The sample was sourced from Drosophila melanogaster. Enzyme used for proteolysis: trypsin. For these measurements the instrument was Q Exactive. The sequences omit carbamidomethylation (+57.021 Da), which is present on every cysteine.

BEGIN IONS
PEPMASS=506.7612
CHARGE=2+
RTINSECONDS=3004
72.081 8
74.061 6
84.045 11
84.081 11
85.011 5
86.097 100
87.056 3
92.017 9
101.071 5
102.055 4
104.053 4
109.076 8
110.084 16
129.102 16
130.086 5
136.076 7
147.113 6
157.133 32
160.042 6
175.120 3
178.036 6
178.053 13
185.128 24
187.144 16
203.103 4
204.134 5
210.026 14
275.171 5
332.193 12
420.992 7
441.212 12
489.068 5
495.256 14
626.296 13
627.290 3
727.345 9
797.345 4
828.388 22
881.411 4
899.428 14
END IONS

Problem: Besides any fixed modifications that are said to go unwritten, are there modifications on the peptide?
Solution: Negative.

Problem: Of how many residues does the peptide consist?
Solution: A total of 10 residues.

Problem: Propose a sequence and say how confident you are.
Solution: IATTMYGAGK
Certainty: 0.99
Next best: none

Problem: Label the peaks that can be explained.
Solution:
* 74.06 = Imm-T
* 84.08 = Imm-K-17
* 86.10 = Imm-L/I
* 104.05 = Imm-M
* 129.10 = y1-18
* 130.09 = y1-17
* 136.08 = Imm-Y
* 147.11 = y1
* 157.13 = a2
* 185.13 = b2
* 203.10 = internal-TT
* 204.13 = y2
* 275.17 = y3
* 332.19 = y4
* 441.21 = y9-18^2
* 495.26 = y5
* 626.30 = y6
* 727.35 = y7
* 828.39 = y8
* 881.41 = y9-18
* 899.43 = y9

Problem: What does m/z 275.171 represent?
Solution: What appears at m/z 275.171 is y3, namely the last 3 residues (AGK), charge 1+.

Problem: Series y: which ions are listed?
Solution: y1, y2, y3, y4, y5, y6, y7, y8 and y9.

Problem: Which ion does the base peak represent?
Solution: m/z 86.097 represents Imm-L/I, namely the immonium ion of leucine or isoleucine.